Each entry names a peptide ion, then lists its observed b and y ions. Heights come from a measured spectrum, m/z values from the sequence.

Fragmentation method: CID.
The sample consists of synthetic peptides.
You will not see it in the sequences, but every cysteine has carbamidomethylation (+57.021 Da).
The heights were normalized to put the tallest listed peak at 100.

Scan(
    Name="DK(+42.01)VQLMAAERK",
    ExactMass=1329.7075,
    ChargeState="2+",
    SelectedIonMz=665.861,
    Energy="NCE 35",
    msms=[(286.140, 49, "b2"), (303.214, 21, "y2"), (385.208, 41, "b3"), (414.718, 2, "b7^2"), (432.257, 13, "y3"), (473.761, 6, "y8^2"), (503.294, 29, "y4"), (513.267, 11, "b4"), (514.758, 2, "b9^2"), (523.295, 22, "y9^2"), (574.331, 57, "y5"), (592.808, 4, "b10^2"), (608.348, 86, "y10^2"), (626.351, 33, "b5"), (705.371, 74, "y6"), (757.391, 11, "b6"), (818.455, 63, "y7"), (828.428, 10, "b7"), (899.466, 10, "b8"), (946.514, 100, "y8"), (1028.508, 14, "b9"), (1045.582, 51, "y9"), (1184.609, 13, "b10")]
)

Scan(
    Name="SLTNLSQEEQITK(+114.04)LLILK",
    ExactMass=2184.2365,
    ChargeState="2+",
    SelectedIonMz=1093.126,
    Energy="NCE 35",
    msms=[(373.281, 21, "y3"), (416.214, 4, "b4"), (486.365, 30, "y4"), (529.298, 23, "b5"), (592.392, 3, "y9^2"), (599.449, 29, "y5"), (616.330, 11, "b6"), (721.435, 4, "y11^2"), (744.389, 11, "b7"), (785.464, 9, "y12^2"), (793.905, 10, "b13^2"), (828.980, 20, "y13^2"), (841.587, 45, "y6"), (850.447, 10, "b14^2"), (873.431, 17, "b8"), (885.522, 32, "y14^2"), (906.989, 13, "b15^2"), (942.635, 100, "y7"), (963.531, 10, "b16^2"), (993.068, 59, "y16^2"), (1002.474, 26, "b9"), (1020.073, 13, "b17^2"), (1049.609, 31, "y17^2"), (1055.719, 38, "y8"), (1130.532, 9, "b10"), (1183.777, 43, "y9"), (1243.616, 28, "b11"), (1312.820, 57, "y10"), (1344.664, 13, "b12"), (1441.862, 53, "y11"), (1569.921, 35, "y12"), (1586.802, 12, "b13"), (1656.953, 68, "y13"), (1699.886, 14, "b14"), (1770.037, 6, "y14"), (1812.970, 24, "b15"), (1884.080, 2, "y15"), (1926.054, 19, "b16"), (1985.128, 2, "y16")]
)

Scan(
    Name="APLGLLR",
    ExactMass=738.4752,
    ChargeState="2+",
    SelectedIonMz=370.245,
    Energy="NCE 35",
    msms=[(169.097, 14, "b2"), (175.119, 2, "y1"), (282.181, 8, "b3"), (286.200, 12, "y5^2"), (288.203, 4, "y2"), (334.726, 100, "y6^2"), (339.203, 3, "b4"), (401.287, 5, "y3"), (452.287, 2, "b5"), (458.309, 40, "y4"), (565.371, 1, "b6"), (571.393, 41, "y5"), (668.445, 2, "y6")]
)

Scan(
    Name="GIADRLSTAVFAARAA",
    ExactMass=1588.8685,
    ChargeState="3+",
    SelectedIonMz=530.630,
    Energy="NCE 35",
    msms=[(161.092, 2, "y2"), (303.672, 33, "y6^2"), (317.193, 12, "y3"), (353.206, 7, "y7^2"), (357.177, 1, "b4"), (388.230, 65, "y4"), (439.248, 3, "y9^2"), (443.243, 23, "b9^2"), (459.267, 58, "y5"), (482.764, 1, "y10^2"), (492.777, 72, "b10^2"), (513.278, 2, "b5"), (566.311, 30, "b11^2"), (601.830, 38, "b12^2"), (606.336, 100, "y6"), (617.357, 1, "y12^2"), (626.362, 1, "b6"), (637.349, 11, "b13^2"), (674.870, 2, "y13^2"), (705.404, 12, "y7"), (710.389, 8, "y14^2"), (713.394, 2, "b7"), (715.399, 89, "b14^2"), (750.918, 54, "b15^2"), (776.441, 2, "y8"), (814.442, 3, "b8"), (885.479, 13, "b9"), (984.547, 19, "b10")]
)

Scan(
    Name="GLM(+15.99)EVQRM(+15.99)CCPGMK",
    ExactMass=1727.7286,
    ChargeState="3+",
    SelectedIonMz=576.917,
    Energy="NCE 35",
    msms=[(171.113, 1, "b2"), (318.148, 3, "b3"), (376.648, 2, "y6^2"), (415.713, 3, "b7^2"), (432.228, 3, "y4"), (447.191, 3, "b4"), (489.231, 4, "b8^2"), (528.216, 26, "y8^2"), (546.259, 8, "b5"), (569.246, 4, "b9^2"), (592.258, 24, "y5"), (641.780, 14, "y10^2"), (649.261, 3, "b10^2"), (674.318, 5, "b6"), (697.788, 2, "b11^2"), (706.301, 45, "y11^2"), (726.299, 10, "b12^2"), (752.289, 3, "y6"), (779.819, 100, "y12^2"), (791.819, 5, "b13^2"), (830.419, 2, "b7"), (899.324, 2, "y7")]
)

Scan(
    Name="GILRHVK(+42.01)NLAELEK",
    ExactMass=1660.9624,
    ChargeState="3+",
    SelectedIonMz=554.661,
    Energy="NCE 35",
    msms=[(276.155, 2, "y2"), (284.197, 2, "b3"), (289.182, 6, "b5^2"), (338.716, 12, "b6^2"), (389.239, 18, "y3"), (408.727, 2, "y7^2"), (423.769, 44, "b7^2"), (440.298, 7, "b4"), (480.791, 45, "b8^2"), (493.779, 11, "y8^2"), (518.282, 14, "y4"), (537.333, 50, "b9^2"), (543.314, 44, "y9^2"), (572.851, 37, "b10^2"), (577.357, 54, "b5"), (589.319, 37, "y5"), (611.843, 2, "y10^2"), (637.372, 64, "b11^2"), (676.425, 21, "b6"), (689.894, 18, "y11^2"), (693.914, 27, "b12^2"), (702.403, 26, "y6"), (746.436, 100, "y12^2"), (758.436, 25, "b13^2"), (802.978, 8, "y13^2"), (816.446, 57, "y7"), (846.531, 6, "b7"), (960.574, 1, "b8"), (986.552, 22, "y8"), (1144.695, 5, "b10")]
)

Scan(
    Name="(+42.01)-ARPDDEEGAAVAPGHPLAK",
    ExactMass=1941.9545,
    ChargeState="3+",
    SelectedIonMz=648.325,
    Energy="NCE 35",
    msms=[(270.156, 3, "b2"), (360.214, 27, "y7^2"), (395.732, 15, "y8^2"), (428.287, 12, "y4"), (445.266, 3, "y9^2"), (456.688, 8, "b8^2"), (480.785, 3, "y10^2"), (482.236, 2, "b4"), (492.207, 31, "b9^2"), (527.725, 39, "b10^2"), (565.346, 2, "y5"), (577.260, 23, "b11^2"), (597.263, 2, "b5"), (612.778, 10, "b12^2"), (622.367, 5, "y6"), (719.420, 100, "y7"), (726.305, 3, "b6"), (758.345, 13, "b15^2"), (790.457, 44, "y8"), (837.410, 2, "y17^2"), (855.348, 3, "b7"), (863.413, 5, "b17^2"), (889.525, 14, "y9"), (898.932, 6, "b18^2"), (912.369, 14, "b8"), (960.562, 4, "y10"), (983.406, 17, "b9"), (1054.444, 42, "b10"), (1153.512, 6, "b11"), (1224.549, 6, "b12")]
)

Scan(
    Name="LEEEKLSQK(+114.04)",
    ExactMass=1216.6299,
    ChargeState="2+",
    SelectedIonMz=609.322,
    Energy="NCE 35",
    msms=[(243.134, 42, "b2"), (261.156, 71, "y1"), (315.161, 3, "b5^2"), (371.703, 12, "b6^2"), (372.177, 37, "b3"), (389.214, 18, "y2"), (415.219, 1, "b7^2"), (423.738, 4, "y6^2"), (476.246, 49, "y3"), (479.248, 28, "b8^2"), (488.259, 23, "y7^2"), (501.219, 21, "b4"), (552.780, 86, "y8^2"), (589.330, 32, "y4"), (629.314, 16, "b5"), (717.425, 33, "y5"), (742.398, 52, "b6"), (829.430, 42, "b7"), (846.468, 35, "y6"), (957.489, 94, "b8"), (975.511, 100, "y7"), (1104.553, 5, "y8")]
)

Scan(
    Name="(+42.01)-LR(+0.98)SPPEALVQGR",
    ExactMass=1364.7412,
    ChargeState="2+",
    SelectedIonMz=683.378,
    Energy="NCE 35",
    msms=[(232.140, 8, "y2"), (313.187, 22, "b2"), (360.199, 29, "y3"), (386.719, 6, "y7^2"), (397.706, 2, "b7^2"), (400.219, 52, "b3"), (435.246, 4, "y8^2"), (454.248, 1, "b8^2"), (459.267, 34, "y4"), (483.772, 55, "y9^2"), (497.272, 2, "b4"), (503.782, 9, "b9^2"), (527.288, 8, "y10^2"), (567.811, 4, "b10^2"), (572.352, 11, "y5"), (594.325, 2, "b5"), (596.322, 9, "b11^2"), (605.831, 20, "y11^2"), (643.389, 21, "y6"), (723.367, 7, "b6"), (772.431, 4, "y7"), (794.404, 11, "b7"), (869.484, 11, "y8"), (907.488, 25, "b8"), (966.537, 100, "y9"), (1006.557, 35, "b9"), (1053.569, 99, "y10"), (1134.615, 6, "b10"), (1191.637, 4, "b11")]
)

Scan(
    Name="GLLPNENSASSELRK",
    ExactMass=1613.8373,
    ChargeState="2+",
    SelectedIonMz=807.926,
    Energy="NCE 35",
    msms=[(416.298, 2, "y3"), (617.805, 2, "y11^2"), (624.335, 1, "b6"), (632.373, 2, "y5"), (666.331, 100, "y12^2"), (719.405, 4, "y6"), (722.873, 24, "y13^2"), (734.873, 1, "b14^2"), (790.442, 9, "y7"), (877.474, 3, "y8"), (991.517, 5, "y9"), (1120.559, 2, "y10"), (1234.602, 2, "y11"), (1331.655, 16, "y12"), (1468.739, 1, "b14")]
)